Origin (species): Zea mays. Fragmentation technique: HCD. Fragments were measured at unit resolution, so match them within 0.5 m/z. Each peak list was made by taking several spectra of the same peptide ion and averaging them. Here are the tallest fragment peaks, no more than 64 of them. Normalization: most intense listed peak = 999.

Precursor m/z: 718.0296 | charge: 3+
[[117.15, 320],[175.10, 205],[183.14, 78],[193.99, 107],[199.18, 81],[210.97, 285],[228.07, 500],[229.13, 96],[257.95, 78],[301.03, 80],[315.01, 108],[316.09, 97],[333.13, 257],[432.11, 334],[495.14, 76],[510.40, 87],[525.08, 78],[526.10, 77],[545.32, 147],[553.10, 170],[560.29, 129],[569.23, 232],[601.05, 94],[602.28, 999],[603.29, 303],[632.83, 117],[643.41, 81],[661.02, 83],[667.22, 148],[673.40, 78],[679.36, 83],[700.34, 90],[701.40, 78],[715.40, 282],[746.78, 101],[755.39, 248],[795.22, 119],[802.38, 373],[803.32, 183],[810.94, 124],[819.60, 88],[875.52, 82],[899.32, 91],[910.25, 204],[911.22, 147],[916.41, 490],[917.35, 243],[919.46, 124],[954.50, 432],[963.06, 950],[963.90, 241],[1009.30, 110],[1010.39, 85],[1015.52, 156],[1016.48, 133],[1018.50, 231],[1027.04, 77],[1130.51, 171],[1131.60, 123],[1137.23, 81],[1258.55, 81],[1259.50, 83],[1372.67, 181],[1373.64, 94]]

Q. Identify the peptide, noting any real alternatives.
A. VQSAEQHNQDVNSLGLVSAR
Confidence: near certain, 99%

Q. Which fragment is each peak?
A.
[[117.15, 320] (n/a),[175.10, 205] (y1),[183.14, 78] (n/a),[193.99, 107] (n/a),[199.18, 81] (n/a),[210.97, 285] (b2-NH3),[228.07, 500] (b2),[229.13, 96] (n/a),[257.95, 78] (b5^2),[301.03, 80] (n/a),[315.01, 108] (b3),[316.09, 97] (n/a),[333.13, 257] (y3),[432.11, 334] (y4),[495.14, 76] (n/a),[510.40, 87] (n/a),[525.08, 78] (n/a),[526.10, 77] (n/a),[545.32, 147] (y5),[553.10, 170] (n/a),[560.29, 129] (b10-H2O^2),[569.23, 232] (b10^2),[601.05, 94] (n/a),[602.28, 999] (y6),[603.29, 303] (y6 isotope),[632.83, 117] (n/a),[643.41, 81] (n/a),[661.02, 83] (n/a),[667.22, 148] (b12-NH3^2 or b12-H2O^2),[673.40, 78] (n/a),[679.36, 83] (n/a),[700.34, 90] (n/a),[701.40, 78] (n/a),[715.40, 282] (y7),[746.78, 101] (n/a),[755.39, 248] (y14^2),[795.22, 119] (n/a),[802.38, 373] (y8),[803.32, 183] (y8 isotope),[810.94, 124] (n/a),[819.60, 88] (y15^2),[875.52, 82] (n/a),[899.32, 91] (n/a),[910.25, 204] (b17^2 or y17-H2O^2),[911.22, 147] (n/a),[916.41, 490] (y9),[917.35, 243] (y9 isotope),[919.46, 124] (y17^2),[954.50, 432] (n/a),[963.06, 950] (y18^2),[963.90, 241] (n/a),[1009.30, 110] (n/a),[1010.39, 85] (n/a),[1015.52, 156] (y10),[1016.48, 133] (n/a),[1018.50, 231] (n/a),[1027.04, 77] (y19^2),[1130.51, 171] (y11),[1131.60, 123] (y11 isotope),[1137.23, 81] (n/a),[1258.55, 81] (y12),[1259.50, 83] (n/a),[1372.67, 181] (y13),[1373.64, 94] (y13 isotope)]

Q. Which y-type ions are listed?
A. y1, y3, y4, y5, y6, y7, y8, y9, y10, y11, y12, y13, y14, y15, y17, y18 and y19.